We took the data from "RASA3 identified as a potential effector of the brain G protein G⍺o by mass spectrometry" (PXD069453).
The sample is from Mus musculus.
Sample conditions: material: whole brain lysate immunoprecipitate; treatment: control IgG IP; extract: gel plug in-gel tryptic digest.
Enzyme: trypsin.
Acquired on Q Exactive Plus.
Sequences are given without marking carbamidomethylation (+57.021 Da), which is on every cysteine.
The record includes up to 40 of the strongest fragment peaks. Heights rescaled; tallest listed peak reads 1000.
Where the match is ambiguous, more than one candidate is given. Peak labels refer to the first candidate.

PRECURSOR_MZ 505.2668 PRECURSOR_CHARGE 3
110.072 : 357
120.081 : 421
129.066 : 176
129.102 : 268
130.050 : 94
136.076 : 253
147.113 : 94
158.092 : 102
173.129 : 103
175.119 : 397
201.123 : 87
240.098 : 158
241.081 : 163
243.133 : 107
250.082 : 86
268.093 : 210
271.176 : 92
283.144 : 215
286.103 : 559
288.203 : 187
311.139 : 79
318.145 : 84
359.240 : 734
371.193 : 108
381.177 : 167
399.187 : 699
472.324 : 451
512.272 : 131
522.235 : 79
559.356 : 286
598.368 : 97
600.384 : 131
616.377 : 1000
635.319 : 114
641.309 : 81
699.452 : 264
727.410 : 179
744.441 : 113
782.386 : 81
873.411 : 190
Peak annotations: 158.092 (y1-NH3), 173.129 (SI-CO internal), 175.119 (y1), 201.123 (SI internal), 243.133 (LE internal), 268.093 (b2-H2O), 271.176 (y2-NH3), 286.103 (b2), 288.203 (y2), 359.240 (y3), 371.193 (a3), 381.177 (b3-H2O), 399.187 (b3), 472.324 (y4), 512.272 (b4), 559.356 (y5), 598.368 (y6-H2O), 616.377 (y6), 641.309 (b5), 727.410 (y7-NH3), 744.441 (y7)
Candidate: (ac)-ENLLEEQGSIALR [0.90]
Modifications: acetylation on the N-terminus
Chemical formula: C64H108N18O24
Theoretical neutral mass: 1512.7784 Da
Precursor mass error: +0.1 ppm
Explained intensity: 64%
Backbone bonds with an ion: 11 of 12
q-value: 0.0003
Organism: Mus musculus
Observed mass: 1512.779 Da
Residues the ladder does not order: E1-N2